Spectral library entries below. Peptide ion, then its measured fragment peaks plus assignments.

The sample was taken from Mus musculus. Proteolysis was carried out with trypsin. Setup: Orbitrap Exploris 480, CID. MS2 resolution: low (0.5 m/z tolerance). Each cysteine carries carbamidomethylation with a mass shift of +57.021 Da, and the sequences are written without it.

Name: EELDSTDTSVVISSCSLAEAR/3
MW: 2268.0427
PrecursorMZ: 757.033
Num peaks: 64
246.06 434 y2
375.09 364 y3
436.54 216
446.15 999 y4
469.27 279 b4-18
490.78 224 y9(2+)
521.10 202
524.76 254
588.84 505 b11(2+)
618.33 216
645.39 642 b12(2+)
646.32 425
663.57 242
667.64 276
680.03 180 b13-18(2+)
688.84 380 b13(2+)
699.85 198
709.52 263
714.28 206
715.27 199
723.44 414 b14-18(2+)
727.05 418
729.63 249
731.32 702
735.25 232
739.17 695
740.03 748
744.84 465
745.68 357
747.63 466
791.65 185
795.00 209
803.41 441 b15-18(2+)
806.41 588 y7
848.59 211 y16(2+)
856.00 199 b16(2+)
871.56 450
876.73 218
877.94 178
887.61 318
891.92 559 y17(2+)
893.52 552 y8
903.86 647
912.47 359 b17(2+)
920.21 297
933.38 211
935.47 243
939.47 189
948.09 638 b18(2+)
949.71 548 y18(2+)
980.55 786 y9
981.57 317 y9 iso1
990.54 193
1012.58 335 b19(2+)
1013.27 267
1048.53 310
1059.53 390
1060.47 175
1061.70 253 y20-18(2+)
1074.58 180
1077.46 609 b10
1158.83 269
1176.66 232 b11
1289.65 293 b12
Certainty: 99%

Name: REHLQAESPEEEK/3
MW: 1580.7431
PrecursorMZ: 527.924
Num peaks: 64
222.25 45
242.15 56
258.11 125 a2 or y2-18
276.25 102 y2
277.33 135
316.09 75
318.67 203
319.39 61
332.59 999 b5(2+)
333.25 164
333.90 53
356.04 42
357.22 46
359.79 138
368.16 349 b6(2+)
368.87 107
387.11 72
405.21 64
419.19 94
423.25 658 b3
424.11 192 b3 iso1
432.66 319 b7(2+)
433.34 84
443.25 54
467.24 139 b8-18(2+)
467.89 107
475.95 47
476.61 285
485.34 54
508.28 74 a4
509.66 53
510.61 184
514.92 363 y9-18(2+)
516.26 165
519.27 70 b4-17
521.22 76
522.18 229 parent-18(3+)
536.25 360 b4
537.11 74 b4 iso1
571.68 55
580.16 51
580.82 146
589.23 86 b10(2+)
590.16 94
631.23 327 y5
632.45 134
645.36 91
654.25 443 b11(2+)
664.38 101 b5
665.33 57 b5 iso1
709.83 52
718.33 399 y6 or b12(2+)
719.33 110
735.40 45 b6
736.56 47
762.31 42
847.37 167 y7
848.26 150
864.52 86 b7
918.38 465 y8
919.54 125 y8 iso1
951.51 45 b8
1029.33 47
1046.63 42
Certainty: 99%